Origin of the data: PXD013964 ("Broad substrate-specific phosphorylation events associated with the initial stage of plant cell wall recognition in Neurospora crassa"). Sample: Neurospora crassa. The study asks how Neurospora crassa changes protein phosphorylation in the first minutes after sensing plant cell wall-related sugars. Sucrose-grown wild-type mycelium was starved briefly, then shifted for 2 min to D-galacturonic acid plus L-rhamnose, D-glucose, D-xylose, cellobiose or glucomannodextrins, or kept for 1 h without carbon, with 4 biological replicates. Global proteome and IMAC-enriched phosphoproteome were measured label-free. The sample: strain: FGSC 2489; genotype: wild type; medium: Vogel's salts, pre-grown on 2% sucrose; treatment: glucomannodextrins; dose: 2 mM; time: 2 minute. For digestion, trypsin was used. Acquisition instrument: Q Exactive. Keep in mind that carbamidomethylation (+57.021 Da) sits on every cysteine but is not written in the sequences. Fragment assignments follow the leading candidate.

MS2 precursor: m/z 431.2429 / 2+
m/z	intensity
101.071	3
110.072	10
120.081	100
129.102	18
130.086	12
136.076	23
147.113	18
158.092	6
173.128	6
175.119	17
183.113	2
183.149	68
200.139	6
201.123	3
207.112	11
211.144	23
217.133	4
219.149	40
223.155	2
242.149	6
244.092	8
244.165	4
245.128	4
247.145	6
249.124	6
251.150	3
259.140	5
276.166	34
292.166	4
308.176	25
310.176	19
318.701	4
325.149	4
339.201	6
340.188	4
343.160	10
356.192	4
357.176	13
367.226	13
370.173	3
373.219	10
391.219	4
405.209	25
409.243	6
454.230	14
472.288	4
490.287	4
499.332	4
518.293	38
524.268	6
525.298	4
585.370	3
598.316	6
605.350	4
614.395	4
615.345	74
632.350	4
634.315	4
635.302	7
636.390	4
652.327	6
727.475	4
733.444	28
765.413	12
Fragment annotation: 120.081 imm(F), 158.092 y1-NH3, 175.119 y1, 183.149 int(PL-CO), 211.144 int(PL), 217.133 int(FP-CO), 219.149 a2, 245.128 int(FP), 247.145 b2, 259.140 y2-NH3, 276.166 y2, 308.176 y5^2, 340.188 int(PLE), 405.209 y3, 518.293 y4, 598.316 y5-NH3, 615.345 y5
Possible peptides: {"VFPLETR": "confident, 99%"}
Formula: C40H64N10O11; Calculated monoisotopic mass: 860.4756 Da; Cleavages seen: 5 of 6; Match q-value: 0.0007; Protein match: 2,3-bisphosphoglycerate-independent phosphoglycerate mutase (emp-6, Q7S5B2); Residues: 350-356; Organism: Neurospora crassa; Precursor neutral mass: 860.471 Da